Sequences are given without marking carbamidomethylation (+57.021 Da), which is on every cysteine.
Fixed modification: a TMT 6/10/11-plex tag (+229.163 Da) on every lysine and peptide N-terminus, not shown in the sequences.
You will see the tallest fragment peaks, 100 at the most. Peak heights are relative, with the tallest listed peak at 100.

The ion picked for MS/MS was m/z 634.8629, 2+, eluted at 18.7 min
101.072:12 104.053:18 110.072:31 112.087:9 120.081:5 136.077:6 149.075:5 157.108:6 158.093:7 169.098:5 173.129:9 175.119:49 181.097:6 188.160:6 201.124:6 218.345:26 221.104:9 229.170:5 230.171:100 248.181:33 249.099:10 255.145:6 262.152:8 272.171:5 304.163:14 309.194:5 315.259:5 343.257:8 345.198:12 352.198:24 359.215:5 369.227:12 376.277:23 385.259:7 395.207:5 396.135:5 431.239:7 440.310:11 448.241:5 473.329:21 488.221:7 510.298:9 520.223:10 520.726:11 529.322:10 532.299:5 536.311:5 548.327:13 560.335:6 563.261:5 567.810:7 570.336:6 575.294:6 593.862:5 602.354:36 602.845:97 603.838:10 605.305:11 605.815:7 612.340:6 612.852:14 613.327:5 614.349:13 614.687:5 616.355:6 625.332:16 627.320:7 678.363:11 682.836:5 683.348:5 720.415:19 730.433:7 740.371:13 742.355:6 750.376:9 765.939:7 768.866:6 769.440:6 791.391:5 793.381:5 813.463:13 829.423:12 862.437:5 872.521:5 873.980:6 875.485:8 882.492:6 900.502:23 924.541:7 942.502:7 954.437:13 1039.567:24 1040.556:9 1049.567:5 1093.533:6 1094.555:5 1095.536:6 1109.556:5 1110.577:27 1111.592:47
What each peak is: 175.119 [y1] | 272.171 [y2] | 369.227 [y3] | 627.320 [y6] | 829.423 [y8] | 942.502 [y9] | 440.310 [b2] | 813.463 [b6] | 900.502 [b7] | 157.108 [y1-H2O] | 158.093 [y1-NH3] | 255.145 [y2-NH3] | 352.198 [y3-NH3] | 882.492 [b7-H2O] | 112.087 [R-NH3 immonium] | 230.171 [cleaved tag]
Leading candidate: PITTGNSPPR
Match probability: 90%
Calculated mass: 1267.7087 Da; Intensity explained: 24%; Bond coverage: 7 of 9; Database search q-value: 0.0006; Protein: Replication protein A subunit (Rpa1, Q7TP21); Position in protein: 19-28; Order not fixed by the main ion series: G5-N6

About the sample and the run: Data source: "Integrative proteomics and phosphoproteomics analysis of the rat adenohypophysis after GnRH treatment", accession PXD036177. The analysed material came from Rattus norvegicus. Sample conditions: material: adenohypophysis; multiplexed conditions: negative control and GnRH (gonadorelin) treated. Proteolysis was carried out with trypsin. Acquired on Q Exactive HF with HCD.